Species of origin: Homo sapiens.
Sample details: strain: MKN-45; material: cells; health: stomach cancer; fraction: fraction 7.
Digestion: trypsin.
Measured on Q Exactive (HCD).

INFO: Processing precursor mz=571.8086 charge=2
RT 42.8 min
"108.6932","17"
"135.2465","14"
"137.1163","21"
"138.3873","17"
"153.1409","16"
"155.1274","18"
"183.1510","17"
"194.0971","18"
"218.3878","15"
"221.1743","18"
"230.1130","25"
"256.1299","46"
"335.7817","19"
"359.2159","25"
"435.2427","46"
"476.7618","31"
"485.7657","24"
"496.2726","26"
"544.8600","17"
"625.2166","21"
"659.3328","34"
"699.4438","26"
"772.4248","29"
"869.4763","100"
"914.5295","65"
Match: ATTPLYHGFK(+8)
Match confidence: 0.99
Elemental formula: C48[13C]6H79N11[15N]2O14
Calculated monoisotopic mass: 1141.6011 Da
Explained intensity: 57%
Backbone bonds with an ion: 7 of 9
Source protein: E3 ubiquitin-protein ligase UBR4 (UBR4, Q5T4S7)
Taxon: Homo sapiens
Precursor neutral mass: 1141.603 Da
Residues the ladder does not order: A1-T2, G8-F9
Fragment assignments: 155.1274 = y1 +K(+8); 359.2159 = y3 +GF; 496.2726 = y4 +H; 659.3328 = y5 +Y; 772.4248 = y6 +L; 869.4763 = y7 +P; 435.2427 = y7++; 485.7657 = y8++ +T; 137.1163 = y1-H2O; 476.7618 = y8-H2O++; 256.1299 = b3-H2O